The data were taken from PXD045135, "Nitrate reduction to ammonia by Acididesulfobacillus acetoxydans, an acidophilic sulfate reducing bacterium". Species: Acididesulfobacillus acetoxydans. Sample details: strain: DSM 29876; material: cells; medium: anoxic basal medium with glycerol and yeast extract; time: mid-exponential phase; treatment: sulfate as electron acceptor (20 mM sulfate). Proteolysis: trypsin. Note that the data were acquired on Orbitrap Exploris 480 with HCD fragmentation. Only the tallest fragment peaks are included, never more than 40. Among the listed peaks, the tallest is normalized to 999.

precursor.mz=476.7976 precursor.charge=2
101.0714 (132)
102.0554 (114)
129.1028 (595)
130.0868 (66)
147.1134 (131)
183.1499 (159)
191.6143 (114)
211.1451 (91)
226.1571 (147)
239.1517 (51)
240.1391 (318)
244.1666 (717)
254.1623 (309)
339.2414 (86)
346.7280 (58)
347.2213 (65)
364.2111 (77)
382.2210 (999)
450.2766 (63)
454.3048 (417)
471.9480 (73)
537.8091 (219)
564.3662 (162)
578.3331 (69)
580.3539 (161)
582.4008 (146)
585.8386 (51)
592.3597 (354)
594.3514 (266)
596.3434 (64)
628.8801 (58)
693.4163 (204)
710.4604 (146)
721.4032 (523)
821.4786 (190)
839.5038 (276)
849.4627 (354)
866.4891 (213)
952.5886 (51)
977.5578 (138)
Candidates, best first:
1. LEQKPLPK | high, 99%
Mods: none | Elemental formula: C44H77N11O12 | Cleavages seen: 7 of 7 | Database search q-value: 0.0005 | Protein match: Dihydroprymidine dehydrogenase domain II, 4Fe-4S cluster (DEACI_4127, A0A8S0WRH5) | Position in protein: 573-580 | Peptide ends: one end was not made by the enzyme | Order not fixed by the main ion series: none
Fragment assignments:
101.0714 (132) (immonium Q)
102.0554 (114) (immonium E)
129.1028 (595) (y1-H2O+)
130.0868 (66) (y1-NH3+)
147.1134 (131) (y1+)
183.1499 (159) (none)
191.6143 (114) (none)
211.1451 (91) (none)
226.1571 (147) (y2-H2O+)
239.1517 (51) (none)
240.1391 (318) (none)
244.1666 (717) (y2+)
254.1623 (309) (none)
339.2414 (86) (y3-H2O+)
346.7280 (58) (none)
347.2213 (65) (y6-NH3++)
364.2111 (77) (none)
382.2210 (999) (none)
450.2766 (63) (none)
454.3048 (417) (y4+)
471.9480 (73) (none)
537.8091 (219) (none)
564.3662 (162) (none)
578.3331 (69) (b5-H2O+)
580.3539 (161) (none)
582.4008 (146) (y5+)
585.8386 (51) (none)
592.3597 (354) (none)
594.3514 (266) (none)
596.3434 (64) (b5+)
628.8801 (58) (none)
693.4163 (204) (none)
710.4604 (146) (y6+)
721.4032 (523) (none)
821.4786 (190) (none)
839.5038 (276) (y7+)
849.4627 (354) (none)
866.4891 (213) (none)
952.5886 (51) (precursor+)
977.5578 (138) (none)